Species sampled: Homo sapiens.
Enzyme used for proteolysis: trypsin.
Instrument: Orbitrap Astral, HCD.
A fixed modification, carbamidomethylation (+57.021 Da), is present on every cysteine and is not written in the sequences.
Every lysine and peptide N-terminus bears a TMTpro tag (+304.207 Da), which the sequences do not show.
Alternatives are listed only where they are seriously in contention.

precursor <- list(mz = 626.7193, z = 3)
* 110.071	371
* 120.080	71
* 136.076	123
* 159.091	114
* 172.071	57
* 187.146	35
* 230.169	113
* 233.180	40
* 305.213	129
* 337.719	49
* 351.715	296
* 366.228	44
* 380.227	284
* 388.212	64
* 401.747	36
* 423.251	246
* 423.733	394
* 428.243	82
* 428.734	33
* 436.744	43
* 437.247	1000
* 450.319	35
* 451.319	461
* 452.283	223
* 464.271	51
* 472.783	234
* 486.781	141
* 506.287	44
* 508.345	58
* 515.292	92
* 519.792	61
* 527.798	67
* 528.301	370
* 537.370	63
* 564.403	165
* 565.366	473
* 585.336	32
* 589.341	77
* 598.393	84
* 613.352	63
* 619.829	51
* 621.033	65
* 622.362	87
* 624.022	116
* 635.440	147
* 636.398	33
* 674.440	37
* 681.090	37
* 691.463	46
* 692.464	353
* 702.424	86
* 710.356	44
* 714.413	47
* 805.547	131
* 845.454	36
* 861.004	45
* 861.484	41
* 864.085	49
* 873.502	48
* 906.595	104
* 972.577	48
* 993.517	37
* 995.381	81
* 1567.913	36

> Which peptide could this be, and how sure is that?
FLHGNVTLGALK (confidence 0.99)

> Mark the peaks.
y1 451.319 | y2 564.403 | y3 635.440 | y4 692.464 | y5 805.547 | y6 906.595 | b1 452.283 | b2 565.366 | b3 702.424 | b3(2+) 351.715 | b4(2+) 380.227 | b5(2+) 437.247 | b6(2+) 486.781 | b9(2+) 622.362 | b11(2+) 714.413 | b5-H2O(2+) 428.243 | b5-NH3(2+) 428.734 | b7-H2O(2+) 528.301 | b8-NH3(2+) 585.336 | b9-H2O(2+) 613.352 | a2 537.370 | int(GN) 172.071 | imm. H 110.071 | imm. F 120.080 | tag ion 305.213

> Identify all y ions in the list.
y1, y2, y3, y4, y5 and y6.

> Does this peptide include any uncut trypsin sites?
Missed sites: 0.

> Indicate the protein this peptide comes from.
Ubiquitin-like protein 3 (UBL3, O95164), residues 66 to 77.